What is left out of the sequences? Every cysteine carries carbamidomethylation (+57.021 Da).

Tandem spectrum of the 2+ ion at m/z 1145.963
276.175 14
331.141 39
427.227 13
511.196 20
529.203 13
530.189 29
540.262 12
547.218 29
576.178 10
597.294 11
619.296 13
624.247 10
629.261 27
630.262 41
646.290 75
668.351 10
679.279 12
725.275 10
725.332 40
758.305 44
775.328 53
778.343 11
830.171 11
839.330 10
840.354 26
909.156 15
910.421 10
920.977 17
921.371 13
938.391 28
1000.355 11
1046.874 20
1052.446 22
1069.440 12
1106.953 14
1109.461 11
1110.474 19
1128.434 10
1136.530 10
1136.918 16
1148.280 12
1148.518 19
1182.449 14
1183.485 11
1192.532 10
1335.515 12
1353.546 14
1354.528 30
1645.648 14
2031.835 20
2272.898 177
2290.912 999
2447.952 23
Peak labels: y6 725.332 | y7 +D 840.354 | y9 +PD 1052.446 | y10 +G 1109.461 | y12 +ED 1353.546 | y14 +EY 1645.648 | y18 2031.835 | b3 +QMA 331.141 | b5 +SE 547.218 | b6 +V 646.290 | b7 +E 775.328 | b8 +Y 938.391 | b10 +ED 1182.449 | y12-H2O 1335.515 | b5-H2O 529.203 | b5-NH3 530.189 | b6-NH3 629.261 | b7-NH3 758.305 | b8-NH3 921.371 | precursor 2290.912
Sequence: QMASEVEYEDGPDDEGNMFK
Estimated confidence: 99%
Modifications: none | Molecular formula: C95H139N23O39S2 | Explained intensity: 70% | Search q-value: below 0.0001 | Protein's organism: Schizosaccharomyces pombe | Order not shown by the fragments: Q1-M2, S4-E5, E9-D10, P12-D13, E15-K20

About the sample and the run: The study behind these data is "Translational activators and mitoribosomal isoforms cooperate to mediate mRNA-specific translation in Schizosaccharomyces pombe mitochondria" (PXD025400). The sample was prepared from Schizosaccharomyces pombe 927. Sample details: material: mitochondria; extract: anti-cMyc immunoprecipitate. The sample was digested using trypsin. Spectrometer: timsTOF Pro.